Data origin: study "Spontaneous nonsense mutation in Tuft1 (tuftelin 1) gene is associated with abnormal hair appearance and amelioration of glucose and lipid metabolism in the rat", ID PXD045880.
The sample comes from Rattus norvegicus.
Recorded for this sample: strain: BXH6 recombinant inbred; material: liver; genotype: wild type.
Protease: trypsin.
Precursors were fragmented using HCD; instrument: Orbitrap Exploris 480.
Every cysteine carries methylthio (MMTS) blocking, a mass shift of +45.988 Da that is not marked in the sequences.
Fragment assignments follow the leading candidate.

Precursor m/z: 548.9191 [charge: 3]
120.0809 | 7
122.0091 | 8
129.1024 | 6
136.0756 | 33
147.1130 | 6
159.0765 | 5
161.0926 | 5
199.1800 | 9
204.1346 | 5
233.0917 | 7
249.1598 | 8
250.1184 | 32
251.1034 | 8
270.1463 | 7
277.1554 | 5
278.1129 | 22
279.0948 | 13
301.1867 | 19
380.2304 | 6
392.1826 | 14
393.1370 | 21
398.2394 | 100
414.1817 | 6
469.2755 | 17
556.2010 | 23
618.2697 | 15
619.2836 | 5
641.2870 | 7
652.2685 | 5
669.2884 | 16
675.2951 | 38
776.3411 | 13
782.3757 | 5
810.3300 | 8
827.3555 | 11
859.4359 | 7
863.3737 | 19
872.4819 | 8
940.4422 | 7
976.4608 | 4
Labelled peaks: 129.1024 -> y1-H2O; 136.0756 -> Imm-Y; 147.1130 -> y1; 159.0765 -> int. TG; 204.1346 -> y2; 249.1598 -> int. YI-CO; 250.1184 -> a2; 251.1034 -> int. YD-CO; 277.1554 -> int. YI; 278.1129 -> b2; 279.0948 -> int. YD; 301.1867 -> y3; 380.2304 -> y4-H2O; 392.1826 -> int. DYI; 393.1370 -> b3; 398.2394 -> y4; 469.2755 -> y5; 556.2010 -> b4; 618.2697 -> y6; 652.2685 -> b5-NH3; 669.2884 -> b5; 675.2951 -> y7; 776.3411 -> y8; 782.3757 -> b6; 863.3737 -> y9; 976.4608 -> y10
Possible identities: {"NYDYILSTGCAPPGK": "99%"}
Mods: only the fixed ones
Formula: C72H109N17O23S2
Calculated mass: 1643.7324 Da
Error: +1.9 ppm
Share of listed intensity explained: 82%
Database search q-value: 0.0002
Source protein: Glycine N-methyltransferase (Gnmt, P13255)
Residues: 177-191
Organism: Rattus norvegicus
Observed mass: 1643.735 Da
Residues whose order the peaks leave open: N1-Y2